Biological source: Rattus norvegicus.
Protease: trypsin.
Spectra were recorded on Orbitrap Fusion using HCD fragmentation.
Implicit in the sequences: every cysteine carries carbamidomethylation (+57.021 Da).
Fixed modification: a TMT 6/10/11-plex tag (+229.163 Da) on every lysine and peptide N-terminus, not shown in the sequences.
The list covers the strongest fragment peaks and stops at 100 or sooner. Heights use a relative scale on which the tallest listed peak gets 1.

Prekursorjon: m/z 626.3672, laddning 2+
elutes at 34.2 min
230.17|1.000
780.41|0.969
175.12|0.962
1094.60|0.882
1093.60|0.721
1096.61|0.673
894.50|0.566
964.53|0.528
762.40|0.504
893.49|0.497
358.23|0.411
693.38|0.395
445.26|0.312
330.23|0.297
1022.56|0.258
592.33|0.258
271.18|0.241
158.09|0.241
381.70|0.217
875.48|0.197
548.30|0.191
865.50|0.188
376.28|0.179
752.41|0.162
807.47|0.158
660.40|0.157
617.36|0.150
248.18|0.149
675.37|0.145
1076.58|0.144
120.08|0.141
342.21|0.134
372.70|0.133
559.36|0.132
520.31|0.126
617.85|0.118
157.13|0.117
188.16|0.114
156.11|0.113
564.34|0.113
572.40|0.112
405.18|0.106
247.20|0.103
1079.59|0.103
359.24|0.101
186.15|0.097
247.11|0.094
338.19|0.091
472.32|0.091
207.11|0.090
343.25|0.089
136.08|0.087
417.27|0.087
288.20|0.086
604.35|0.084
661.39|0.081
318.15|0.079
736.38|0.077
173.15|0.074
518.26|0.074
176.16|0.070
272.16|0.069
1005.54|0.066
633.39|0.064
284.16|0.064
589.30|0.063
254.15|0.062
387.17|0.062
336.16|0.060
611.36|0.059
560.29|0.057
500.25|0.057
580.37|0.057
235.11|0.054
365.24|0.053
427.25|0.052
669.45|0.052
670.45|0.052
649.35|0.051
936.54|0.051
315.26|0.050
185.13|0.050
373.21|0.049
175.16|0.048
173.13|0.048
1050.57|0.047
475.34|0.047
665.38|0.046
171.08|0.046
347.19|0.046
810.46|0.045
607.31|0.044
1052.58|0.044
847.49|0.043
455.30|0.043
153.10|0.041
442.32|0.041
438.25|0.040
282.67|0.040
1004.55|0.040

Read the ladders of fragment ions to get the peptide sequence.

Precursor m/z 626.3672, charge 2+, neutral mass 1250.720 Da.

Reading from the C-terminal end, the y series starts at water plus a proton (19.018):
y1 175.12: +156.10 = R
y2 288.20: +113.08 = L/I
y3 359.24: +71.04 = A
y4 472.32: +113.08 = L/I
y5 559.36: +87.04 = S
y6 660.40: +101.04 = T
y7 807.47: +147.07 = F
y8 894.50: +87.03 = S
Whole peptide (MH+) minus the last y ion: 357.23 = Q with the terminal +229.16

Start at 1.007 (a proton) and follow the b series from the N-terminus:
b1 358.23: +357.22 = Q with the terminal +229.16
b2 445.26: +87.03 = S
b3 592.33: +147.07 = F
b4 693.38: +101.05 = T
b5 780.41: +87.03 = S
b6 893.49: +113.08 = L/I
b7 964.53: +71.04 = A
From the last b ion to the whole peptide (MH+, less water): 269.19 = possibly L/I + R

The peptide assignment is QSFTSLALR, for which the calculated mass is 1250.719 Da. The steps do not tell L from I, so the letters chosen there are not shown by the ladders.

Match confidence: 99%
Annotated peaks: 120.08 (immonium F), 157.13 (LA-CO internal), 158.09 (y(1)-NH3), 175.12 (y(1)), 185.13 (LA internal), 207.11 (SF-CO internal), 230.17 (cleaved tag), 235.11 (SF internal), 254.15 (SLA-H2O internal), 271.18 (y(2)-NH3), 272.16 (SLA internal), 288.20 (y(2)), 318.15 (SFT-H2O internal), 330.23 (a(1)), 336.16 (SFT internal), 342.21 (y(3)-NH3), 358.23 (b(1)), 359.24 (y(3)), 373.21 (TSLA internal), 417.27 (a(2)), 427.25 (b(2)-H2O), 445.26 (b(2)), 455.30 (y(4)-NH3), 472.32 (y(4)), 559.36 (y(5)), 564.34 (a(3)), 592.33 (b(3)), 617.36 (parent-H2O(2+)), 617.85 (parent-NH3(2+)), 660.40 (y(6)), 665.38 (a(4)), 675.37 (b(4)-H2O), 693.38 (b(4)), 752.41 (a(5)), 762.40 (b(5)-H2O), 780.41 (b(5)), 807.47 (y(7)), 865.50 (a(6)), 875.48 (b(6)-H2O), 893.49 (b(6)), 894.50 (y(8)), 936.54 (a(7)), 964.53 (b(7))